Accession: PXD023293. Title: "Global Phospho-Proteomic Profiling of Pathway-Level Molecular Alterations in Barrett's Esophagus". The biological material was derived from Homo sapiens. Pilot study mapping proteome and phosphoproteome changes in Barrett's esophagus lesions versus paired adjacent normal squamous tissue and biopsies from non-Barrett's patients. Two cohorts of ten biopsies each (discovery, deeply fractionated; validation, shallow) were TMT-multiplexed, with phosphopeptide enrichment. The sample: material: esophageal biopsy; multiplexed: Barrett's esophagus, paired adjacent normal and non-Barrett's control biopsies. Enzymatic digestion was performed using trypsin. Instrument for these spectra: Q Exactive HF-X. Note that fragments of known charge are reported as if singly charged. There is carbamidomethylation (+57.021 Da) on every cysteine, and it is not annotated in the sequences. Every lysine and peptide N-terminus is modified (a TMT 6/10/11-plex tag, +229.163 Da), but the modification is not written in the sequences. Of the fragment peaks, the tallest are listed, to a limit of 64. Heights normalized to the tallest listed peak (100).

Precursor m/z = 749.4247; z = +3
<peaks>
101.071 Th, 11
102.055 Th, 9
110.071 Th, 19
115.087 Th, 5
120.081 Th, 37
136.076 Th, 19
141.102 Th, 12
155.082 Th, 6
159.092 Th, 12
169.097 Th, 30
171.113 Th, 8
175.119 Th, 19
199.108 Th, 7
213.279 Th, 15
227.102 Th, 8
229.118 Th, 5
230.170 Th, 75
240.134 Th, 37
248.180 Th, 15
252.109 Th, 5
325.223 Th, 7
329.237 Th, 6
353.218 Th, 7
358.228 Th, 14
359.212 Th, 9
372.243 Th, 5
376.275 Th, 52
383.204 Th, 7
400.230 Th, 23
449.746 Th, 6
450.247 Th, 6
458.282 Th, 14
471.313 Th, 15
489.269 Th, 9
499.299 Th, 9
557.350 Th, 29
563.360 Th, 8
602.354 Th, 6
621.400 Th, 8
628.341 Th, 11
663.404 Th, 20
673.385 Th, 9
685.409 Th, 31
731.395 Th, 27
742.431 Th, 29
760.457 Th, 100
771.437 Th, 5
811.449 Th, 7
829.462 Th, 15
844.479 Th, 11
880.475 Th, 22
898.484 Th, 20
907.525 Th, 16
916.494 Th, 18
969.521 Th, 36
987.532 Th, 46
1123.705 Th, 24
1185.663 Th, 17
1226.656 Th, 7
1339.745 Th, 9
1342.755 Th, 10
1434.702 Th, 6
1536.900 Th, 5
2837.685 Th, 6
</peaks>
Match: EVVQGSSAPAALFPTWK, probability 99%
Molecular formula: C99[13C]8H166N22[15N]2O28
Theoretical neutral mass: 2245.2512 Da
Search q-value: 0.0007
Organism: Homo sapiens
Neutral mass: 2245.252 Da
Residues whose order the peaks leave open: P9-A11, T15-W16
Fragment matches: 101.071 is immonium Q; 102.055 is immonium E; 120.081 is immonium F; 141.102 is int. AP-CO; 159.092 is immonium W; 169.097 is int. AP; 171.113 is int. PT-CO; 199.108 is int. PT; 230.170 is tag ion; 240.134 is int. APA; 353.218 is int. PAAL; 359.212 is b1; 376.275 is y1; 458.282 is b2; 557.350 is b3; 663.404 is y3; 685.409 is b4; 742.431 is b5; 760.457 is y4; 811.449 is b6-H2O; 829.462 is b6; 898.484 is b7-H2O; 907.525 is y5; 916.494 is b7; 969.521 is b8-H2O; 987.532 is b8; 1226.656 is b11; 1339.745 is b12